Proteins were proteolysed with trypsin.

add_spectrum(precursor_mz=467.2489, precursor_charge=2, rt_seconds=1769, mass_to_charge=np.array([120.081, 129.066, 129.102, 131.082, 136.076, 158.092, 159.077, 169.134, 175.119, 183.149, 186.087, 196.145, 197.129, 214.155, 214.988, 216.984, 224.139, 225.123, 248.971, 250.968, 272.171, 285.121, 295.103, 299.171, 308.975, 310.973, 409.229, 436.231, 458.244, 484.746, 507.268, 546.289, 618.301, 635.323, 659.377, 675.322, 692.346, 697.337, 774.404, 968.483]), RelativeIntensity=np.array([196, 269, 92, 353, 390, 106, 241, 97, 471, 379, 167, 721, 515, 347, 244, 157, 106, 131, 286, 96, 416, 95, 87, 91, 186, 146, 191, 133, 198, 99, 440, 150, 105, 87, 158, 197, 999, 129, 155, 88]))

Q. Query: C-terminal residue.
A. The residue is arginine (R).

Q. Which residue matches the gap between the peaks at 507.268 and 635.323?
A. Measured gap 128.055 versus residue mass 128.059: a match to glutamine (Q).

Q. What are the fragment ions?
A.
mz,ion
175.12,y1+ +R
436.23,y3+ +NF
507.27,y4+ +A
635.32,y5+ +Q
692.35,y6+ +G
299.17,b3+ +QIG
158.09,y1-NH3+
618.30,y5-NH3+
675.32,y6-NH3+
224.14,b2-H2O+
225.12,b2-NH3+
214.16,a2+
458.24,parent-H2O++
120.08,imm F

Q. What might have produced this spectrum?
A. QIGQANFR [confident, 99%]

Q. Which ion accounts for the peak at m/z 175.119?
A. m/z 175.119 corresponds to y1+, i.e. the last residue (R), charge 1+.